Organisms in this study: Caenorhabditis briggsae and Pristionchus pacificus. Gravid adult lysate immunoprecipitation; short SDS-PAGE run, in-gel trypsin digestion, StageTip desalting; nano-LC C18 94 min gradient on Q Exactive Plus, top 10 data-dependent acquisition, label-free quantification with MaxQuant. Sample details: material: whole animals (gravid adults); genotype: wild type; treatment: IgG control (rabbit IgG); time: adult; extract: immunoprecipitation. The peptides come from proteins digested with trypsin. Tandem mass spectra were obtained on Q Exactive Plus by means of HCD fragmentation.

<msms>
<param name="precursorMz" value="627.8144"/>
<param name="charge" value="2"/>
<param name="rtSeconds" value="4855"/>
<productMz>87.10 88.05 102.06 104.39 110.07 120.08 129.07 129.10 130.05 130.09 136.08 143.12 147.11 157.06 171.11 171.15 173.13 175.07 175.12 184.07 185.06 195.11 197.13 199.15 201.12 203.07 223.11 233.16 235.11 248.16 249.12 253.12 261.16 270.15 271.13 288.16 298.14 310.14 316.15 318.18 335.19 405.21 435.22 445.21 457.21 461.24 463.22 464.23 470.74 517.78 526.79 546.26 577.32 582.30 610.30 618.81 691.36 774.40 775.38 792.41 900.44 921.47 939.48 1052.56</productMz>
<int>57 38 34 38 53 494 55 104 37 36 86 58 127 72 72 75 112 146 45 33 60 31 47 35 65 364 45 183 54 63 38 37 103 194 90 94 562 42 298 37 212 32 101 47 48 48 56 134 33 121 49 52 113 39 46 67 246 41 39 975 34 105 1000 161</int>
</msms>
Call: N(deam)SLFTNLESTK
Posterior probability: 99%
Monoisotopic mass: 1253.6139 Da
Bond coverage: 9 of 10
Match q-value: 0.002
Precursor neutral mass: 1253.614 Da
Peak identities:
m/z 102.06: immonium E
m/z 120.08: immonium F
m/z 129.10: y1-H2O
m/z 130.09: y1-NH3
m/z 147.11: y1
m/z 173.13: int SL-CO
m/z 175.07: a2
m/z 185.06: b2-H2O
m/z 201.12: int SL
m/z 203.07: b2
m/z 233.16: int LF-CO
m/z 248.16: y2
m/z 249.12: int FT
m/z 261.16: int LF
m/z 288.16: a3
m/z 298.14: b3-H2O
m/z 316.15: b3
m/z 335.19: y3
m/z 435.22: a4
m/z 445.21: b4-H2O
m/z 461.24: y8-H2O^2
m/z 463.22: b4
m/z 464.23: y4
m/z 517.78: y9-H2O^2
m/z 526.79: y9^2
m/z 546.26: b5-H2O
m/z 577.32: y5
m/z 618.81: precursor-H2O^2
m/z 691.36: y6
m/z 774.40: y7-H2O
m/z 775.38: y7-NH3
m/z 792.41: y7
m/z 921.47: y8-H2O
m/z 939.48: y8
m/z 1052.56: y9